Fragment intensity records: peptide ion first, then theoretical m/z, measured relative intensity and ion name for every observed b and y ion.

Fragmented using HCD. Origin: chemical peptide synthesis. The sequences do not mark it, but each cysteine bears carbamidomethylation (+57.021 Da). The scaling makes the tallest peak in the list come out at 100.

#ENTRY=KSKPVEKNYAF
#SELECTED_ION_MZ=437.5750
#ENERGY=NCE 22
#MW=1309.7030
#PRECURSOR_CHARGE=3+
Mass INTENSITY label
573.319 100 b10²⁺
166.086 65 y1
591.811 17 y10²⁺
537.801 11 b9²⁺
237.123 6 y2
771.367 4 y6
344.229 3 b3
484.248 3 y8²⁺
216.134 3 b2
642.325 3 y5
967.488 2 y8
456.269 2 b8²⁺
270.679 2 b5²⁺
669.393 2 b6
540.350 2 b5
548.295 1 y9²⁺
335.200 1 b6²⁺
399.248 1 b7²⁺
797.488 1 b7
400.187 1 y3
441.282 1 b4
870.436 1 y7

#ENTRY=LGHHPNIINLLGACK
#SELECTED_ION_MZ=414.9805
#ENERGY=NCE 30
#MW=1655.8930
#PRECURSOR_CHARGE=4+
Mass INTENSITY label
435.202 100 y4
498.772 57 b9²⁺
385.209 33 b7²⁺
307.143 32 y2
769.410 22 b7
441.751 22 b8²⁺
996.537 20 b9
445.231 13 b4
548.286 13 y5
328.667 12 b6²⁺
882.494 10 b8
656.326 9 b6
555.314 9 b10²⁺
147.113 8 y1
378.181 7 y3
308.172 2 b3
171.113 2 b2
274.647 1 y5²⁺
218.105 1 y4²⁺
661.370 1 y6
189.594 1 y3²⁺

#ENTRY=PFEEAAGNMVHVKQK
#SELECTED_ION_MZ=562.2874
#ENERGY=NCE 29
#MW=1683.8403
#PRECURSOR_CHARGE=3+
Mass INTENSITY label
147.113 100 y1
720.867 80 y13²⁺
794.401 76 y14²⁺
556.306 47 y10²⁺
245.128 45 b2
656.346 45 y12²⁺
639.394 41 y5
591.824 35 y11²⁺
502.335 29 y4
403.266 22 y3
738.462 20 y6
275.171 18 y2
374.171 18 b3
645.288 16 b6
520.787 16 y9²⁺
702.309 16 b7
816.352 15 b8
503.214 14 b4
769.875 14 b14²⁺
320.200 13 y5²⁺
947.393 9 b9

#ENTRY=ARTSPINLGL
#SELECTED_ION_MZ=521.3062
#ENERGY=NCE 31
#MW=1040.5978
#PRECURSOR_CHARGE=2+
Mass INTENSITY label
740.405 100 b7
626.362 32 b6
189.123 21 y2
910.510 19 b9
853.489 18 b8
370.706 13 b7²⁺
132.102 13 y1
257.143 13 b5²⁺
416.225 10 b4
427.248 7 b8²⁺
302.207 5 y3
313.685 4 b6²⁺
455.759 3 b9²⁺
329.193 1 b3
713.419 1 y7

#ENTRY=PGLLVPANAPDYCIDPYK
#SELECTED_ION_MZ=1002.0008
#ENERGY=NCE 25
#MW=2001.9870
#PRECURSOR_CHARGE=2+
Mass INTENSITY label
1523.683 100 y13
480.318 90 b5
381.250 81 b4
268.166 35 b3
407.229 15 y3
1170.514 14 y9
762.345 8 y13²⁺
155.081 6 b2
1622.752 6 y14
958.434 6 y7
1241.551 5 y10
811.880 5 y14²⁺
1596.773 4 b15
833.488 4 b9
1355.594 4 y11
522.256 4 y4
1426.631 3 y12
577.371 2 b6
795.371 2 y6
648.408 2 b7
1045.568 1 b11
147.113 1 y1
310.176 1 y2
635.340 1 y5
1735.836 1 y15
1073.461 1 y8

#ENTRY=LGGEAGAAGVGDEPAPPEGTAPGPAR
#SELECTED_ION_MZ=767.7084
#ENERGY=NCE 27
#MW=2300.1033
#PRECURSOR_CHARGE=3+
Mass INTENSITY label
525.272 100 y11²⁺
1049.537 13 y11
1252.580 11 b15
952.485 10 y10
1084.491 7 b13
497.283 6 y5
783.400 5 b10
476.746 4 y10²⁺
609.317 4 y13²⁺
726.389 3 y8
627.310 3 b8
955.448 2 b12
1217.627 2 y13
855.432 2 y9
556.273 2 b7
684.331 1 b9
568.320 1 y6
249.145 1 y5²⁺
1120.575 1 y12
669.368 1 y7
837.908 1 y18²⁺
759.863 1 y16²⁺
428.214 1 b5
428.220 1 y9²⁺
937.456 1 y21²⁺
400.230 1 y4
357.177 1 b4
873.426 1 y19²⁺
840.421 1 b11
175.119 1 y1
485.235 1 b6
228.134 1 b3
1181.543 1 b14
343.209 1 y3

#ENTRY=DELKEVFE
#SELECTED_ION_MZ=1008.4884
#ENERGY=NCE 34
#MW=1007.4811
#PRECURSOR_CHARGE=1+
Mass INTENSITY label
615.298 100 b5
245.077 94 b2
714.367 37 b6
358.161 36 b3
486.256 18 b4
651.335 16 y5
295.129 12 y2
861.435 6 b7
764.419 4 y6
148.060 2 y1
394.197 1 y3
523.240 1 y4
893.461 1 y7

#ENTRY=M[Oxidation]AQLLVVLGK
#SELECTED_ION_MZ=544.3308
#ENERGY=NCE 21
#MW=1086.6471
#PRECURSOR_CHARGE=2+
Mass INTENSITY label
869.582 100 y8
741.523 96 y7
219.080 72 b2
628.439 61 y6
204.134 56 y2
416.287 53 y4
347.138 53 b3
515.355 50 y5
317.218 45 y3
672.375 37 b6
460.222 34 b4
771.443 32 b7
884.527 32 b8
573.307 28 b5
940.619 17 y9
435.295 10 y8²⁺
147.113 3 y1

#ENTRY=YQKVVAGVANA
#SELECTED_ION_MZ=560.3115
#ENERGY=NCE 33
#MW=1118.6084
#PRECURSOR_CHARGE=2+
Mass INTENSITY label
204.098 100 y2
746.420 64 b7
292.129 61 b2
845.488 45 b8
275.135 35 y3
519.293 34 b4
916.525 33 b9
618.361 29 b5
689.398 24 b6
423.248 24 b8²⁺
828.494 19 y9
420.224 13 b3
373.713 13 b7²⁺
502.262 11 y6
458.766 8 b9²⁺
374.203 8 y4
431.225 6 y5
601.330 5 y7
956.552 2 y10
515.788 2 b10²⁺